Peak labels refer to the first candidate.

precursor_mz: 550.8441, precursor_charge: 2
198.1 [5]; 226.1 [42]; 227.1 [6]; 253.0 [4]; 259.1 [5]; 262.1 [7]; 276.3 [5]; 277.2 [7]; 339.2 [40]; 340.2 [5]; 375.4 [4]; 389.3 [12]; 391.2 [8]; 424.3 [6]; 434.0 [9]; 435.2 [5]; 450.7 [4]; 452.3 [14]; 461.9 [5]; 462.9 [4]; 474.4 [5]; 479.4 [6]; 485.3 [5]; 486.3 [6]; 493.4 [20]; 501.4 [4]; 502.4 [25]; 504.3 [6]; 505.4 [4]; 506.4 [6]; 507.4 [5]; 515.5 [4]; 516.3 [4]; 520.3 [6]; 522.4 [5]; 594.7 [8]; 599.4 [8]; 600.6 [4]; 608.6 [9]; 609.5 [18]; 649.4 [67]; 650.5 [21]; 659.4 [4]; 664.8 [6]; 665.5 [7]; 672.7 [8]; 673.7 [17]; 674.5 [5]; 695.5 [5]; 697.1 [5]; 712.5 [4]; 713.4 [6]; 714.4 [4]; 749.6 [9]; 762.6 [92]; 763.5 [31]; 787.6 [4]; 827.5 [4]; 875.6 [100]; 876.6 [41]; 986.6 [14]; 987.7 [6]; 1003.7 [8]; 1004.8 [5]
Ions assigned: y(3) 389.3 | y(4) 502.4 | y(5) 649.4 | y(6) 762.6 | y(7) 875.6 | y(8) 1003.7 | b(2) 226.1 | b(3) 339.2 | b(4) 452.3 | b(5) 599.4 | b(6) 712.5 | y(4)-NH3 485.3 | y(8)-NH3 986.6 | y(8)-H2O++ 493.4 | b(6)-NH3 695.5 | a(2) 198.1 | a(4) 424.3 | b(5) isotope 600.6 | y(5) isotope 650.5 | y(6) isotope 763.5 | y(7) isotope 876.6 | y(8)-NH3 isotope 987.7 | y(8) isotope 1004.8
Sequence: PQILFLTLR
Estimated probability: 0.99
Other candidates: -
Formula: C53H89N13O12
Mass error: -1.6 ppm
Bonds covered: 6 of 8
Protein: Surface lipoprotein (p65, Q5ZZN0)
Location: 520-528
Taxon: Mesomycoplasma hyopneumoniae
Observed mass: 1099.674 Da
Stretches of unproven order: T7-R9

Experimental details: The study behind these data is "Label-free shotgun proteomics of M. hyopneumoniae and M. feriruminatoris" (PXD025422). Organisms in this study: Mesomycoplasma hyopneumoniae 232 and Mycoplasma feriruminatoris. Recorded for this sample: strain: 232; material: cells; medium: Hayflick medium without glucose with 0.5% sodium pyruvate; time: 48 h growth. The proteins were cleaved with trypsin. MS/MS on LTQ Orbitrap Velos, fragmentation by CID. Fragment tolerance: 0.5 m/z.